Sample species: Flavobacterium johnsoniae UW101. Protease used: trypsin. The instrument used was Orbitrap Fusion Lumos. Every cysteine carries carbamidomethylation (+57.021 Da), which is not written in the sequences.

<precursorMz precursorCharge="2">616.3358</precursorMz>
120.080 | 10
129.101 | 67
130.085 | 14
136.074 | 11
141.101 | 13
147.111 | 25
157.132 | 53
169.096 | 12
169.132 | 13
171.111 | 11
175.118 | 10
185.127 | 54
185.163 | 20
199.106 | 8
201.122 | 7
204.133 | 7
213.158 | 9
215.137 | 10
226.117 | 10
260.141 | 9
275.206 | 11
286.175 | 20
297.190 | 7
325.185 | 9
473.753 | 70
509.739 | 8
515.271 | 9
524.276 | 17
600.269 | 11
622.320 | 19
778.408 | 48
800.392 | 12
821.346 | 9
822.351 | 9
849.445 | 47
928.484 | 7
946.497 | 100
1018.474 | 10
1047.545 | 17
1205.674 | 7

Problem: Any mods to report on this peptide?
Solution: The answer is no.

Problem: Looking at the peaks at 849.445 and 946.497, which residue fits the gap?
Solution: Observed difference: 97.052. Matching residue: proline (P). Residue mass: 97.053.

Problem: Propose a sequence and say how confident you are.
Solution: ALTPAGVSEMKK
Est. probability: 0.99

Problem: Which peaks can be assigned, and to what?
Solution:
147.111,y1
275.206,y2
622.320,y5
778.408,y7
849.445,y8
946.497,y9
473.753,y9^2
1047.545,y10
524.276,y10^2
185.127,b2
286.175,b3
129.101,y1-18
130.085,y1-17
928.484,y9-18
515.271,y10-18^2
157.132,a2
141.101,internal PA-28
169.096,internal PA
171.111,internal TP-28
199.106,internal TP
215.137,internal LT
226.117,internal PAG
260.141,internal MK
325.185,internal PAGV

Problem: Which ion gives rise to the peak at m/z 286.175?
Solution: The peak at m/z 286.175 comes from b3, that is, the first 3 residues (ALT), charge 1+.

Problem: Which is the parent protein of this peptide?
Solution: Alanine dehydrogenase (Fjoh_0022, A5FP13), residues 17 to 28.